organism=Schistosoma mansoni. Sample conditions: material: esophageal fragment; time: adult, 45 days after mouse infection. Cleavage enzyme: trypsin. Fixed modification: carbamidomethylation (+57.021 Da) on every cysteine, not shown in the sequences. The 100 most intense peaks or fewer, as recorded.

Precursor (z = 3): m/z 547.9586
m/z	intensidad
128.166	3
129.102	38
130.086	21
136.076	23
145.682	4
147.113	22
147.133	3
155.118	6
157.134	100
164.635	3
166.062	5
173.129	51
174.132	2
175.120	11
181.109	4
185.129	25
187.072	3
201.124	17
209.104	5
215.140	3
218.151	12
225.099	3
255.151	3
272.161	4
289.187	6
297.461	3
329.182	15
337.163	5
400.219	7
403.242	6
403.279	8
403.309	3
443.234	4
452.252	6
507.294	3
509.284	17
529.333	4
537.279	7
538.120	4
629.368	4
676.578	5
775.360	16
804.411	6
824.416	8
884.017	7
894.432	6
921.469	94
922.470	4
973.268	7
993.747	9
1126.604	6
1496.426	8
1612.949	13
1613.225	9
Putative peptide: ALSIQAHPDKEYAAK - 99%
Share of listed intensity explained: 62%
Backbone bonds with an ion: 8 of 14
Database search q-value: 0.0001
Protein match: Mannose-6-phosphate isomerase (A0A3Q0KIY2)
Taxon: Schistosoma mansoni
Observed mass: 1640.854 Da
Residues the ladder does not order: A1-L2, I4-H7, D9-E11
Matched peaks: y1 +K 147.113, y2 +A 218.151, y3 +A 289.187, y4 +Y 452.252, y7 +DKE 824.416, y8 +P 921.469, b2 +AL 185.129, b3 +S 272.161, y1-H2O 129.102, y1-NH3 130.086, y2-NH3 201.124, a2 157.134, int. AH-CO 181.109, int. AH 209.104, int. SIQ 329.182, int. QAH 337.163, int. SIQA 400.219, Y immonium 136.076, y8 M+1 922.470